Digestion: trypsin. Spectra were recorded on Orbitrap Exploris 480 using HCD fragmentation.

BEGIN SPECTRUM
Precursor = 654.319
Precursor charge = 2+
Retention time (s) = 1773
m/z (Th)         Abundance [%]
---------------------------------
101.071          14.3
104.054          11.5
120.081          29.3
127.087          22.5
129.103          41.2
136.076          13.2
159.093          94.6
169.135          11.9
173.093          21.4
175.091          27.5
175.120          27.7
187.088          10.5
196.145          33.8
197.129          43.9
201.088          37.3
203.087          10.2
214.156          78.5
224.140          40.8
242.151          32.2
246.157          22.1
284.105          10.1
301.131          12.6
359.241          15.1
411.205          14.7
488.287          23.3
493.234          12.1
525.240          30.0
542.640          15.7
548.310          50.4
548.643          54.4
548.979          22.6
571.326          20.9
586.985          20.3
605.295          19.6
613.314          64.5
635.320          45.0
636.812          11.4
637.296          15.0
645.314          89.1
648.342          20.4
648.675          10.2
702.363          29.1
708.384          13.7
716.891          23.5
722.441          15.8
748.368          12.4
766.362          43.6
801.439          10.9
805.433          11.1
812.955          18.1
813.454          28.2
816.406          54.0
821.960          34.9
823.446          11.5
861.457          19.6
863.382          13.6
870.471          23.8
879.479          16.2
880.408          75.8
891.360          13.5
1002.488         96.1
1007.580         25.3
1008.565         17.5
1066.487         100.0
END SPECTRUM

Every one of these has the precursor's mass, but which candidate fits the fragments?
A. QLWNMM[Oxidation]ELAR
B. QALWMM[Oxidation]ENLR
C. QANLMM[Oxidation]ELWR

The answer is A, QLWNMM[Oxidation]ELAR. The b and y ion matches total 9 for A, 1 for B and 1 for C.

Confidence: 98%
Labelled peaks: {"a1": 101.071, "immonium M": 104.054, "immonium W": 159.093, "y1": 175.120, "a2": 214.156, "b2-H2O": 224.140, "b2": 242.151, "y2": 246.157, "internal-WN": 301.131, "y3": 359.241, "b3-NH3": 411.205, "y4": 488.287, "y5-CH4SO": 571.326, "y5": 635.320, "parent-H2O++": 645.314, "y6-CH4SO": 702.363, "y6": 766.362, "y7-CH4SO": 816.406, "y7-NH3": 863.382, "y7": 880.408, "y8-CH4SO": 1002.488, "y8": 1066.487}